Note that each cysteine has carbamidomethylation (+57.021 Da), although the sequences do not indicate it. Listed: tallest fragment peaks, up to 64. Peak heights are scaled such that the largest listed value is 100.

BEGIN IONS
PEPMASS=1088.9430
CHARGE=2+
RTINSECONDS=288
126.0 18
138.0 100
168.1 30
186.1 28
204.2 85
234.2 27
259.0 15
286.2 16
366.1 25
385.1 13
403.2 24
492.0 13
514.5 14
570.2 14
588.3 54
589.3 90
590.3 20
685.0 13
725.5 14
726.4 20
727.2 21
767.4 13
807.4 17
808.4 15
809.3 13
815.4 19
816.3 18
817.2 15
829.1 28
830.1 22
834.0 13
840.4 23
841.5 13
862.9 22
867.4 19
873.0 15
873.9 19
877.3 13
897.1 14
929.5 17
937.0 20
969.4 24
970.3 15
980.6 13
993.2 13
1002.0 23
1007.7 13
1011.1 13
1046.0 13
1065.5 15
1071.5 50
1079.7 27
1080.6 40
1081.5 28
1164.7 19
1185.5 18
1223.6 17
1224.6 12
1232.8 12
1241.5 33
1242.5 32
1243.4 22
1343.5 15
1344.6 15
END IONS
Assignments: {"234.2": "y2+ +SK", "588.3": "y5+ +PQE", "725.5": "y6+ +H", "840.4": "y7+ +N[Deamidated]", "969.4": "y8+ +E", "1185.5": "y10+ +SQ[Deamidated]", "1343.5": "y12+ +TG", "1002.0": "y18++", "286.2": "b3-NH3+", "841.5": "y7+ 13C", "970.3": "y8+ 13C", "1344.6": "y12+ 13C"}
Best hit: SSQESGEETGSQ[Deamidated]EN[Deamidated]HPQESK, doubtful or SSQESGEETGSQEN[Deamidated]HPQ[Deamidated]ESK, doubtful or SSQESGEETGSQ[Deamidated]ENHPQ[Deamidated]ESK, doubtful or SSQ[Deamidated]ESGEETGSQEN[Deamidated]HPQESK, doubtful
The doubt is over which residue is modified.

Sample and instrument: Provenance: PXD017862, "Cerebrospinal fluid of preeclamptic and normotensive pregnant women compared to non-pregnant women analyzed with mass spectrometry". This sample is of Homo sapiens origin. The study asks whether pregnancy-related proteins in cerebrospinal fluid are associated with preeclampsia. CSF collected at spinal anesthesia from preeclamptic women, normotensive pregnant women and non-pregnant women was compared by label-free proteomics. Proteolysis was carried out with trypsin. Fragmentation: HCD; instrument: Orbitrap Fusion Lumos. The fragment scans are low resolution (about ±0.5 m/z).